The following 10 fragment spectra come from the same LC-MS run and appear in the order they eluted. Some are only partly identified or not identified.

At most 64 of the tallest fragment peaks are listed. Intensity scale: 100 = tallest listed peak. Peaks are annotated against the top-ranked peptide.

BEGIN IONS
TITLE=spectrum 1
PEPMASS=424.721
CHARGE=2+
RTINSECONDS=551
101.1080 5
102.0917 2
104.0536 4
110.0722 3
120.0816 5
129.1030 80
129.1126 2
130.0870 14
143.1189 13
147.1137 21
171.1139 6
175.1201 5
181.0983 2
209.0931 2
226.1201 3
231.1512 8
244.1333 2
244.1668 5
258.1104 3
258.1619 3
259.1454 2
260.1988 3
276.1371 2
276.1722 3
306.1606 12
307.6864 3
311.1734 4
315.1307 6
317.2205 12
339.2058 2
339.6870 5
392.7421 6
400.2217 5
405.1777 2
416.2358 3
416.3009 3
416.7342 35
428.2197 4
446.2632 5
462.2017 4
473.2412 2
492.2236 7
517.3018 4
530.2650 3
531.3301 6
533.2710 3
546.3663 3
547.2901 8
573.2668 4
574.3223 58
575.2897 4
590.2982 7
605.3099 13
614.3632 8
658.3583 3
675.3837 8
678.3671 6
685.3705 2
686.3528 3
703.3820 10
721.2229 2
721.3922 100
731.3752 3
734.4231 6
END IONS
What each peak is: 175.1201 (y1); 306.1606 (y2); 492.2236 (y4); 605.3099 (y5); 244.1333 (b2); 226.1201 (b2-H2O); 339.2058 (b3-H2O); 101.1080 (imm(K)); 104.0536 (imm(M)); 129.1126 (imm(R))
Sequence: DKLADMR (low, 45%)
Neutral mass: 847.427 Da
Likely interfering peptide: KFGAEGIK/2 at m/z 425.25, with 147.1137 (y1); 260.1988 (y2); 276.1722 (b2); 317.2205 (y3); 446.2632 (y4); 517.3018 (y5); 533.2710 (b5); 574.3223 (y6); 590.2982 (b6); 703.3820 (b7); 721.3922 (y7)

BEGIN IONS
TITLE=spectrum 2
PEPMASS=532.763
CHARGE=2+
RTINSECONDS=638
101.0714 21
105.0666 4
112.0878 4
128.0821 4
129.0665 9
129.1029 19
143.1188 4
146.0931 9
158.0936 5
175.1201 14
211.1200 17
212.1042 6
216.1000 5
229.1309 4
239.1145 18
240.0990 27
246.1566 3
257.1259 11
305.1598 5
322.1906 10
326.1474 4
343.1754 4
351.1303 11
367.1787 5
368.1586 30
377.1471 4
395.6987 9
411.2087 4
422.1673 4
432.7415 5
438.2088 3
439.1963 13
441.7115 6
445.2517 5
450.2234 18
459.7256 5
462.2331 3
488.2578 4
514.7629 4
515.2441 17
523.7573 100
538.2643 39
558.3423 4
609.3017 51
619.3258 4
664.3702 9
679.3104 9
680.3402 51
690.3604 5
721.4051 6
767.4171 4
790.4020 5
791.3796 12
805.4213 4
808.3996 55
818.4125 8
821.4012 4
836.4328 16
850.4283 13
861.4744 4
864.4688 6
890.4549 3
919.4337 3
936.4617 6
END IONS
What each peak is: 322.1906 (y2); 538.2643 (y4); 609.3017 (y5); 680.3402 (y6); 808.3996 (y7); 936.4617 (y8); 257.1259 (b2); 450.2234 (b8²⁺); 305.1598 (y2-NH3); 791.3796 (y7-NH3); 395.6987 (y7-H2O²⁺); 919.4337 (y8-NH3); 459.7256 (y8-H2O²⁺); 239.1145 (b2-H2O); 240.0990 (b2-NH3); 367.1787 (b3-H2O); 368.1586 (b3-NH3); 438.2088 (b4-H2O); 439.1963 (b4-NH3); 441.7115 (b8-NH3²⁺); 101.0714 (a1); 229.1309 (a2); 523.7573 (precursor-H2O²⁺); 112.0878 (imm(R-NH3))
Sequence: QQQAASERF (high, 99%)
Neutral mass: 1063.511 Da | Order not fixed by the main ion series: S6-E7
Likely interfering peptide: ARDYLAQAR/2 at m/z 532.29, with 175.1201 (y1); 246.1566 (y2); 343.1754 (b3); 445.2517 (y4); 558.3423 (y5); 619.3258 (b5); 690.3604 (b6); 721.4051 (y6); 836.4328 (y7)

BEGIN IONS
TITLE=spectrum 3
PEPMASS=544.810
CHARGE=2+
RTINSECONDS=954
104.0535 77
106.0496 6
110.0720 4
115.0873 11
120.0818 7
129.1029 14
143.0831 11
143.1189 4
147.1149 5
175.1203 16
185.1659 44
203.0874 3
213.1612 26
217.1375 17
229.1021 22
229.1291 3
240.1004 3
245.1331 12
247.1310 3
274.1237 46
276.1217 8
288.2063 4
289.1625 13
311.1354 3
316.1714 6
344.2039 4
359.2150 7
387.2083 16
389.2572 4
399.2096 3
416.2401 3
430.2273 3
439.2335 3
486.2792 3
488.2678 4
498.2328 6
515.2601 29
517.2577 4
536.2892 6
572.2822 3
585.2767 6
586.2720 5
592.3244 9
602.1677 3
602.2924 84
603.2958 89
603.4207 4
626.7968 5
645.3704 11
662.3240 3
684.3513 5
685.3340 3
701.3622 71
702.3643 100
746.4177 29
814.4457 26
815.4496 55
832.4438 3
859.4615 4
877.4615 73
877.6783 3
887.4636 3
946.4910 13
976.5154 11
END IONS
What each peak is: no assignments
Sequence: none found
Neutral mass: 1087.605 Da
Seems to contain ions of: AAMLVSPENR/2 at m/z 544.29, with 143.0831 (b2); 175.1203 (y1); 274.1237 (b3); 289.1625 (y2); 387.2083 (b4); 515.2601 (y4); 602.2924 (y5); 701.3622 (y6); 814.4457 (y7)

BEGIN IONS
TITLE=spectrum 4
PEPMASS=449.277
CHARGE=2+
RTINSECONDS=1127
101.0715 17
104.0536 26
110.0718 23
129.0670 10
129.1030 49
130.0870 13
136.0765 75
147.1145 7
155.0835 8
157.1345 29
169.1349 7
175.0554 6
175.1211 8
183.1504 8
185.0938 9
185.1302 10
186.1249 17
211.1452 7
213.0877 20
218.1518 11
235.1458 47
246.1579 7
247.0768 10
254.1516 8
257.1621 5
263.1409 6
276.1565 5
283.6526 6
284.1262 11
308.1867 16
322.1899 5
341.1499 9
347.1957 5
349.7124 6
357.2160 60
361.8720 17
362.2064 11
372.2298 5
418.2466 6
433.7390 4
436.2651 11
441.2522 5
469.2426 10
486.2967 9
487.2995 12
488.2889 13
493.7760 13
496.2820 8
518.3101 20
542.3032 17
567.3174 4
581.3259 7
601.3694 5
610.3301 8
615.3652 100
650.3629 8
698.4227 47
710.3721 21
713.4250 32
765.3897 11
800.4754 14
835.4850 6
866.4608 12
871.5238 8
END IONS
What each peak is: 147.1145 (y1); 218.1518 (y2); 347.1957 (y3); 713.4250 (y7); 357.2160 (y7²⁺); 185.1302 (b2); 129.1030 (y1-H2O); 130.0870 (y1-NH3); 157.1345 (a2)
Sequence: ALPGVIEAK (low, 60%)
Neutral mass: 896.539 Da

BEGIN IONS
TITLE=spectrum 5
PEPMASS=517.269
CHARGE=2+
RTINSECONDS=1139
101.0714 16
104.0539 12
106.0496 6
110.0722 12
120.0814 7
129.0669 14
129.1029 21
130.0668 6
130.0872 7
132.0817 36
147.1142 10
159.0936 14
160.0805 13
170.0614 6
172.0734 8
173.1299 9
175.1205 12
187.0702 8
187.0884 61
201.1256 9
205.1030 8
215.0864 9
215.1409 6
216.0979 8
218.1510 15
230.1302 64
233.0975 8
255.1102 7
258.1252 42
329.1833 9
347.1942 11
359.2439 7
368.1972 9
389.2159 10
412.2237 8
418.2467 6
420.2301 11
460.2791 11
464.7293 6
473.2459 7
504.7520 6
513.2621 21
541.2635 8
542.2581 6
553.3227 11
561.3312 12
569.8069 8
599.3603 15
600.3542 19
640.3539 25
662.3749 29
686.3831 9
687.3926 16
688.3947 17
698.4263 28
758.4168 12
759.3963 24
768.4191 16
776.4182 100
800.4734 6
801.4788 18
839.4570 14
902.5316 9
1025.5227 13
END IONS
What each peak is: 147.1142 (y1); 218.1510 (y2); 347.1942 (y3); 460.2791 (y4); 561.3312 (y5); 662.3749 (y6); 776.4182 (y7); 258.1252 (b2); 129.1029 (y1-H2O); 130.0872 (y1-NH3); 201.1256 (y2-NH3); 329.1833 (y3-H2O); 759.3963 (y7-NH3); 230.1302 (a2); 159.0936 (imm(W))
Sequence: AWNTTLEAK (fairly high, 90%)
Neutral mass: 1032.523 Da | Order not fixed by the main ion series: A1-W2

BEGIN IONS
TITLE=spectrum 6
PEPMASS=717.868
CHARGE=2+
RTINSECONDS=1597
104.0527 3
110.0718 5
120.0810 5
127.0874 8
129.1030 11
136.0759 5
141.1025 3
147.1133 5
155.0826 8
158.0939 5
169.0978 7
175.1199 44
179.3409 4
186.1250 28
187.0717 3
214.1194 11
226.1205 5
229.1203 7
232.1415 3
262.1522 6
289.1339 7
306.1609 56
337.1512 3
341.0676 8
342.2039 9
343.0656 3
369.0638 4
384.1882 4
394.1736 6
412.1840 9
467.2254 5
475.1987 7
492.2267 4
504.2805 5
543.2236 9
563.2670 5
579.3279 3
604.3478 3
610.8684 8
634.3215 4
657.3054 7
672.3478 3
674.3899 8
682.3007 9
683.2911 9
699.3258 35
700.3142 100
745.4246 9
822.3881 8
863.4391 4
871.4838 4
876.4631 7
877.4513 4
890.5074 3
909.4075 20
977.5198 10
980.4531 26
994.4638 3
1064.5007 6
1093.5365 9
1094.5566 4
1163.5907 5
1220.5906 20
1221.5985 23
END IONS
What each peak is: 175.1199 (y1); 634.3215 (y6); 822.3881 (y8); 909.4075 (y9); 980.4531 (y10); 1093.5365 (y11); 229.1203 (b2); 342.2039 (b3); 158.0939 (y1-NH3); 104.0527 (imm(M))
Sequence: IDIIASGMSATAER (fairly high, 90%)
Neutral mass: 1433.721 Da | Order not fixed by the main ion series: I1-D2, G7-M8, S9-E13

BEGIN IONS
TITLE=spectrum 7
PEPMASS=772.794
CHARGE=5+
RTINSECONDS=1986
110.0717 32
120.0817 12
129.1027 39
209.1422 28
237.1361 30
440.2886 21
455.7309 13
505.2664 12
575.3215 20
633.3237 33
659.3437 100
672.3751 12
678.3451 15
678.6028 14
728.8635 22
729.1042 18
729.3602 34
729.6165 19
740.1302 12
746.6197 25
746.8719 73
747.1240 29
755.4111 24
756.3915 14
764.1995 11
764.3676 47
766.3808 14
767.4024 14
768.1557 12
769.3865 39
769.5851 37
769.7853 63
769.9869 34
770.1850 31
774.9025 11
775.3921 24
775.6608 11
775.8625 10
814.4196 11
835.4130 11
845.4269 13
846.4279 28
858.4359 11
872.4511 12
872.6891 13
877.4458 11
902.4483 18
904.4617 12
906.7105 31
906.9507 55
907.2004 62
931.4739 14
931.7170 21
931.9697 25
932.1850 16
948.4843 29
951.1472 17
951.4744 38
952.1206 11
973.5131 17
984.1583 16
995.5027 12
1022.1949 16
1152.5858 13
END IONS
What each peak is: 633.3237 (y5); 764.3676 (y6); 877.4458 (y7); 948.4843 (y8); 846.4279 (y23³⁺); 951.1472 (y26³⁺); 984.1583 (y27³⁺); 237.1361 (b2); 455.7309 (b8²⁺); 505.2664 (b9²⁺); 902.4483 (b16²⁺); 659.3437 (b18³⁺); 858.4359 (b24³⁺); 931.4739 (y8-NH3); 209.1422 (a2); 769.3865 (precursor-NH3⁵⁺); 110.0717 (imm(H)); 120.0817 (imm(F)); 769.5851 (precursor-NH3⁵⁺ M+1); 769.7853 (precursor-NH3⁵⁺ M+2); 769.9869 (precursor-NH3⁵⁺ M+3); 951.4744 (y26³⁺ M+1)
Sequence: HVMDGEKLVEANPHFVTALREAGAHSDALMEEVTR (fairly high, 90%)
Neutral mass: 3858.934 Da | Order not fixed by the main ion series: H1-V2, M3-L8, E10-N12, P13-V16, T17-A18, L19-A24, H25-D27, E31-R35

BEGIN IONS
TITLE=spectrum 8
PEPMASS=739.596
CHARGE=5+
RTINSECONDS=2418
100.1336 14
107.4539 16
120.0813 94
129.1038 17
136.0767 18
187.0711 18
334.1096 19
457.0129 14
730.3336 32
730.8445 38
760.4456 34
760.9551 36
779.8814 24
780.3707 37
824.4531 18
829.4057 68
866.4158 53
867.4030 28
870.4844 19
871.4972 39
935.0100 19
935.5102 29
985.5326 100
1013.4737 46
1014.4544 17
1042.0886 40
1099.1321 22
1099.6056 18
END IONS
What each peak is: 760.4456 (y13²⁺); 870.4844 (y15²⁺); 935.0100 (y16²⁺); 985.5326 (y17²⁺); 1042.0886 (y18²⁺); 866.4158 (b8); 1013.4737 (b9); 129.1038 (y1-H2O); 187.0711 (int(EG)); 120.0813 (imm(F)); 136.0767 (imm(Y)); 935.5102 (y16²⁺ M+1)
Sequence: HVTVQEGDFVEAGELLTEGYPELHDILKIKGEK (low, 60%)
Neutral mass: 3692.944 Da

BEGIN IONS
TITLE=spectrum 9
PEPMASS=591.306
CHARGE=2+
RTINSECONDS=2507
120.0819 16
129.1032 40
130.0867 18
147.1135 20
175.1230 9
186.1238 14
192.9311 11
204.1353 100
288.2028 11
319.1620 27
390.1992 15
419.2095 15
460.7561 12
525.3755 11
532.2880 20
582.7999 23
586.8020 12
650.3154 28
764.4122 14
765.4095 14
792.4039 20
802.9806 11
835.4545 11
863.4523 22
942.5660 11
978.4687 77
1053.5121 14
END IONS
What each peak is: 147.1135 (y1); 204.1353 (y2); 1053.5121 (y8); 978.4687 (b7); 129.1032 (y1-H2O); 130.0867 (y1-NH3); 186.1238 (y2-H2O)
Sequence: KYENEWKGK (low, 60%)
Neutral mass: 1180.597 Da

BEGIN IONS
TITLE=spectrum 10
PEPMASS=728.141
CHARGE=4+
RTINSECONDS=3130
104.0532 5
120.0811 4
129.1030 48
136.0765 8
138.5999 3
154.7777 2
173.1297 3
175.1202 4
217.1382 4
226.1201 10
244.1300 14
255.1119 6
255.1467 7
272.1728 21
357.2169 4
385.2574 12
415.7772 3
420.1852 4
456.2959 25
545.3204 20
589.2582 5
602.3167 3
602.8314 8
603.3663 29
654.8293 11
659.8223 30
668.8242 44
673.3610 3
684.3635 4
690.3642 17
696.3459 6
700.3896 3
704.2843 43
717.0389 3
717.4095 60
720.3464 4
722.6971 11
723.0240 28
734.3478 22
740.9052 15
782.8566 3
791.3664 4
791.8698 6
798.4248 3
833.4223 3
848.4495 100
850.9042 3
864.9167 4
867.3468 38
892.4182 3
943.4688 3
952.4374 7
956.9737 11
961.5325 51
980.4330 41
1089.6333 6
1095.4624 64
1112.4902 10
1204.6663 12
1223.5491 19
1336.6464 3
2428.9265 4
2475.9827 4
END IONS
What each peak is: no assignments
Sequence: no confident match
Neutral mass: 2908.535 Da
Seems to contain ions of: DRMWDYLDKLMNFALPR/3 at m/z 728.70, with 175.1202 (y1); 272.1728 (y2); 385.2574 (y3); 456.2959 (y4); 589.2582 (b4); 704.2843 (b5); 717.4095 (y6); 848.4495 (y7); 867.3468 (b6); 961.5325 (y8); 980.4330 (b7); 1095.4624 (b8); 1223.5491 (b9)

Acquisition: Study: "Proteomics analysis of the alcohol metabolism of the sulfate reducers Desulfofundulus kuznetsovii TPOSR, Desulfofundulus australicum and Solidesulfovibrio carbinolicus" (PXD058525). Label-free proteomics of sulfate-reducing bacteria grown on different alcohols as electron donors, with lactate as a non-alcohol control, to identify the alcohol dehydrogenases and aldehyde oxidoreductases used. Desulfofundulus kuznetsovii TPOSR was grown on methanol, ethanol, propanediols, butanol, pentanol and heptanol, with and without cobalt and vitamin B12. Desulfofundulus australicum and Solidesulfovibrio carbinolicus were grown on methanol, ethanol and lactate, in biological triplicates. Sample conditions: material: cells; genotype: wild type; treatment: electron donor: ethanol; dose: 20 mM; medium: sulfate basal medium with cobalt and vitamin B12; time: mid-exponential phase. Enzymatic digestion was performed using trypsin. Spectra were recorded on Orbitrap Exploris 480 using HCD fragmentation.